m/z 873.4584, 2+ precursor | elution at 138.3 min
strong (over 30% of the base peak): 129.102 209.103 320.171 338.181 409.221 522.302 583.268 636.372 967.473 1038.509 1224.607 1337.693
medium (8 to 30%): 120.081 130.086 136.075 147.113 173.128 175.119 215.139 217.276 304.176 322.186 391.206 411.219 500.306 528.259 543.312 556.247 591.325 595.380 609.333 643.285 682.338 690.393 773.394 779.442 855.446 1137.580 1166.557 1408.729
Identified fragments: y9+ = 967.47 | b4+ = 409.22 | b3+ = 338.18 | y12+ = 1224.61 | y10+ = 1038.51 | internal-HA = 209.10 | y1-H2O+ = 129.10 | y13+ = 1337.69 | b5+ = 522.30 | y5+ = 583.27 | b3-H2O+ = 320.17 | y11+ = 1137.58 | y1+ = 147.11 | y14+ = 1408.73 | b7-H2O+ = 690.39 | b8+ = 779.44 | b6-H2O+ = 591.33 | b6+ = 609.33 | Imm-Y = 136.08 | y1-NH3+ = 130.09 | y15++ = 773.39 | a2+ = 173.13 | y6+ = 682.34 | internal-IHA = 322.19 | b4-H2O+ = 391.21 | y3+ = 411.22
Potential peptides:
- SIHALSVAPSTVGDYTK | 0.99
Modified residues: none; Chemical formula: C77H124N20O26; Monoisotopic mass: 1744.8996 Da; Mass error: +1.5 ppm; Backbone bonds with an ion: 11 of 16; Protein's organism: Danio rerio; Precursor neutral mass: 1744.902 Da; Residues the ladder does not order: S1-I2, P9-T11, G13-D14, Y15-T16

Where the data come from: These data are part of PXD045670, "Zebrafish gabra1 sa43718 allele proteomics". Organism: Danio rerio. Sample details: material: whole brain homogenate. Protein cleavage by trypsin. Instrument: Q Exactive.